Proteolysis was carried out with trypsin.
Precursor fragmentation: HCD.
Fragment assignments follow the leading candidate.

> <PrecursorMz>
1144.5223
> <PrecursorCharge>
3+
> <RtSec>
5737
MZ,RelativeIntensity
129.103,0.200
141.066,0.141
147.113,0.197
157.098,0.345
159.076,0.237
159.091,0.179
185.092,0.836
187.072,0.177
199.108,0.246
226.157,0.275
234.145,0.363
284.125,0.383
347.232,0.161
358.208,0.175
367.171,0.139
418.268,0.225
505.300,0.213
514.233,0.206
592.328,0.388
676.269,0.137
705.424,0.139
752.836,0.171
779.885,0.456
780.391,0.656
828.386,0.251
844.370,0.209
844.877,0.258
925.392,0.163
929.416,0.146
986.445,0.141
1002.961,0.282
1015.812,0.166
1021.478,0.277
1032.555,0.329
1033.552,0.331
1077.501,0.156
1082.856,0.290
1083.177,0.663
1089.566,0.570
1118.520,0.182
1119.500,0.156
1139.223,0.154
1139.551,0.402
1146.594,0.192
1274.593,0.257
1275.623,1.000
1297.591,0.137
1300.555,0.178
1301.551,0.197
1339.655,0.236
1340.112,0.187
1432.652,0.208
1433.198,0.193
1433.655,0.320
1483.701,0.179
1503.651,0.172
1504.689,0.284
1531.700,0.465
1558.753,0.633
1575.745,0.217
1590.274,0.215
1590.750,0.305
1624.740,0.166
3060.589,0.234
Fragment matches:
mz,ion
1275.62,y13
780.39,y16++ isotope
1558.75,y16
1089.57,y11
779.89,y16++
592.33,y6
284.13,b3
234.15,y2
1033.55,y10 isotope
1032.56,y10
1274.59,y25++
828.39,y17-H2O++
159.08,a2
418.27,y4
505.30,y5
514.23,internal-PTWE
129.10,y1-H2O
147.11,y1
159.09,immonium W
187.07,b2
347.23,y3
929.42,y19-H2O++
705.42,y7
Likeliest peptide: GEPSPTWESNITEKDSDPADGEGPETLSSALSK
Assignment confidence: good, 90%
Other possibilities: none in contention
Mods: none
Formula: C144H223N37O60
Mass error: -2.5 ppm
Explained intensity: 43%
Bond coverage: 14 of 32
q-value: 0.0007
Observed mass: 3430.545 Da
Residues whose order the peaks leave open: G1-E2, S4-E8, S9-D17, P18-D20, G21-E22, P24-T26